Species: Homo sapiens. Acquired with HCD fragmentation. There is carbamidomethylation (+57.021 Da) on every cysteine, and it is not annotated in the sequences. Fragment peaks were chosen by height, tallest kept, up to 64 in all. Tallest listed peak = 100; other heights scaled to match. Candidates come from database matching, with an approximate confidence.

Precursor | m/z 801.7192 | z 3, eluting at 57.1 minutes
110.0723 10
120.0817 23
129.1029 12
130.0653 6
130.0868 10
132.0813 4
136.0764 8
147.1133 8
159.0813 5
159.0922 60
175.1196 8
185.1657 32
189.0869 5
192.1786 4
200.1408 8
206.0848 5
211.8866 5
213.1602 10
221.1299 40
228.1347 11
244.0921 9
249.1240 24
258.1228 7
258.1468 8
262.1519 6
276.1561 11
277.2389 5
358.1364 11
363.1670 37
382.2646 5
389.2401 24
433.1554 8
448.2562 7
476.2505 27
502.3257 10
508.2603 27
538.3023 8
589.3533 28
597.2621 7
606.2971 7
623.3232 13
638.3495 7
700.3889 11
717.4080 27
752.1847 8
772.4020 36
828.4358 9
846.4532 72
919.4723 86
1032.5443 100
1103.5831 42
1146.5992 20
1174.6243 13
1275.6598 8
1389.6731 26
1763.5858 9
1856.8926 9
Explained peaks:
147.1133	y1
276.1561	y2
389.2401	y3
502.3257	y4
589.3533	y5
717.4080	y6
846.4532	y7
1032.5443	y8
1103.5831	y9
1174.6243	y10
249.1240	b2
363.1670	b3
476.2505	b4
623.3232	b5
129.1029	y1-H2O
130.0868	y1-NH3
258.1468	y2-H2O
700.3889	y6-NH3
828.4358	y7-H2O
508.2603	y8-NH3^2
606.2971	b5-NH3
221.1299	a2
448.2562	a4
189.0869	int. ST
200.1408	int. NL-CO
228.1347	int. NL
258.1228	int. AW
433.1554	int. STED
120.0817	F immonium
159.0922	W immonium
Best match: TFNLFSTEDSSAAWEQSLLEK
Match confidence: high, 99%
Calculated mass: 2402.1278 Da
Precursor mass error: +3.3 ppm
Observed mass: 2402.136 Da
Order not shown by the fragments: T1-F2, S6-S11